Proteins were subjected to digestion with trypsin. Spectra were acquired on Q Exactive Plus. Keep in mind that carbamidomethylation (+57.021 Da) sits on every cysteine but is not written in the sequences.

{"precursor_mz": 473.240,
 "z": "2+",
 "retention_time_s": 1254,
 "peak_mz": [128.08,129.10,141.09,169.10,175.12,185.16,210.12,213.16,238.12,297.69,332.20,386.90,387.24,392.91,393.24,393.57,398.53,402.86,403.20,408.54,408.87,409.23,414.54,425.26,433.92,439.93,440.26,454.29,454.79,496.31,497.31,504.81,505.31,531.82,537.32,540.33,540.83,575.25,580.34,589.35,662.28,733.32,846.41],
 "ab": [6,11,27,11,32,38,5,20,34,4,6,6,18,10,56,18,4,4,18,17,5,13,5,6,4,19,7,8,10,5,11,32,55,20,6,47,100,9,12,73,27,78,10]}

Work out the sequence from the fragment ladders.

A precursor at m/z 473.240 with charge 2+ means a neutral mass of 944.465 Da.

y series | from C-terminus | start H2O + H+ (19.018):
y1 175.12: +156.10 = R
y3 403.20: +228.08 = maybe M + P, or N + N; order not shown
y5 575.25: +172.05 = maybe D + G; order not shown
y6 662.28: +87.03 = S
y7 733.32: +71.04 = A
y8 846.41: +113.09 = L/I
Delta (MH+ - last y): 99.06 = V

The steps fix VLAS{172.05}{228.08}R, where a mass stands for residues that they leave open. L is written for L/I.

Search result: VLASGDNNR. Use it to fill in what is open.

- GD: calculated 172.048, observed 172.05
- NN: calculated 228.086, observed 228.08
Calculated mass 944.468 Da; observed 944.465 Da.

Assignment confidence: near certain
Fragment assignments: 175.12 (y_1) | 185.16 (a_2) | 213.16 (b_2) | 403.20 (y_3) | 575.25 (y_5) | 662.28 (y_6) | 733.32 (y_7) | 846.41 (y_8)